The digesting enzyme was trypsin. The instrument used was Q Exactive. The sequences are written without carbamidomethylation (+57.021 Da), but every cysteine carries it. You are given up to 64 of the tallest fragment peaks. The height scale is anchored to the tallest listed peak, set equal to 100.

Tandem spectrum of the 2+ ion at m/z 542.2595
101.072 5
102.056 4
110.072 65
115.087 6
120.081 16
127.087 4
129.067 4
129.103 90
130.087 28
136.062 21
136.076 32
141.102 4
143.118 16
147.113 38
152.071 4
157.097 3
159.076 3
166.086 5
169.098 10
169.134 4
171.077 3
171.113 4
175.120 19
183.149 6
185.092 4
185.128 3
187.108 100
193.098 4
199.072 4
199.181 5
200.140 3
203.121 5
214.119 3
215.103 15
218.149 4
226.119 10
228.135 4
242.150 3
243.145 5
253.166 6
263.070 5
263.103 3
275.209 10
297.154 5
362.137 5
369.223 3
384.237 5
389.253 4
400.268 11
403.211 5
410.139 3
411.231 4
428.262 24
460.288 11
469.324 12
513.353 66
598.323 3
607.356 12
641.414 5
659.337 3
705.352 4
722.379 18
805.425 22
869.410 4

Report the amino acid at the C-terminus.
That is lysine (K).

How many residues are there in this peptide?
A total of 9 residues.

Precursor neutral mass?
Computed: 1082.504 Da. Method: (m/z − 1.00728) × 2.

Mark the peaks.
147.113: y1+ +K, 275.209: y2+ +K, 389.253: y3+ +N, 460.288: y4+ +A, 607.356: y5+ +F, 722.379: y6+ +D, 869.410: y7+ +M[Oxidation], 215.103: b2+ +DV, 362.137: b3+ +M[Oxidation], 129.103: y1-H2O+, 130.087: y1-NH3+, 705.352: y6-NH3+, 805.425: y7-CH4SO+, 187.108: a2+, 410.139: int M[Oxidation]DF, 120.081: imm F

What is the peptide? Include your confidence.
#1 DVM[Oxidation]DFANKK 99%

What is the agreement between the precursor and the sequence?
The calculated value is m/z 542.2606, and the resulting error is -2.0 ppm.

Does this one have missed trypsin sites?
1 skipped, after K8.